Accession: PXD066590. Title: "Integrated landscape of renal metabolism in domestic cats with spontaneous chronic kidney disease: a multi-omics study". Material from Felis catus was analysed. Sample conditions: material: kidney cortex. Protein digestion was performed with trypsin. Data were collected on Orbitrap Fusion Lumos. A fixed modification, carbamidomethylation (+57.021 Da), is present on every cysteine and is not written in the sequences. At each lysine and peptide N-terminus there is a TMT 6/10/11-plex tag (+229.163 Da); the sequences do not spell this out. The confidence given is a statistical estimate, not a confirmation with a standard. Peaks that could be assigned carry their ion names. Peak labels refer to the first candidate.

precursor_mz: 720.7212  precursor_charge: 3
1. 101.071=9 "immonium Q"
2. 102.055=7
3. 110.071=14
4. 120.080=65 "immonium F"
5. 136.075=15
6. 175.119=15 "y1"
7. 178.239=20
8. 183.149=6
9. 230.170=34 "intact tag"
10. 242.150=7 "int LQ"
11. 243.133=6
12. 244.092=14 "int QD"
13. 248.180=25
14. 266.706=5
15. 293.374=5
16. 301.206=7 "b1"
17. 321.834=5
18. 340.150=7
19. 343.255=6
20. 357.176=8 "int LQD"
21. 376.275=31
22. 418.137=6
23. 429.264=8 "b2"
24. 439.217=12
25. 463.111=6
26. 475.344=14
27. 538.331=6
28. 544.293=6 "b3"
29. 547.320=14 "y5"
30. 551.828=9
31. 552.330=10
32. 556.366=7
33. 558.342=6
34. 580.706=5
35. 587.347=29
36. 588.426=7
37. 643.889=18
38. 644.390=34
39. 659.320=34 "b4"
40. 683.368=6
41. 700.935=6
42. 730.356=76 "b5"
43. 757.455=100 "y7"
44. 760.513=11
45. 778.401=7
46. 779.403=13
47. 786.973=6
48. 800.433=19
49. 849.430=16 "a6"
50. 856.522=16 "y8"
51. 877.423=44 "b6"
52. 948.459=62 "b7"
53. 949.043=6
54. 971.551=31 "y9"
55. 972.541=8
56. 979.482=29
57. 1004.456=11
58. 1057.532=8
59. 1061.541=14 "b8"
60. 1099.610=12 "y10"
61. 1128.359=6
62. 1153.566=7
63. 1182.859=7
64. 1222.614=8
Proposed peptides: {"AQDDAFALQDVPLSSVVR": 0.99}
Modified residues: only the fixed ones
Elemental formula: C92[13C]4H155N24[15N]O31
Monoisotopic mass: 2159.1425 Da
Precursor mass error: -0.4 ppm
Intensity explained: 55%
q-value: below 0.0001
Protein: Large ribosomal subunit protein uL11m (MRPL11, A0ABI8AS49)
Species: Felis catus
Precursor neutral mass: 2159.142 Da
Stretches of unproven order: P12-L13, S14-V17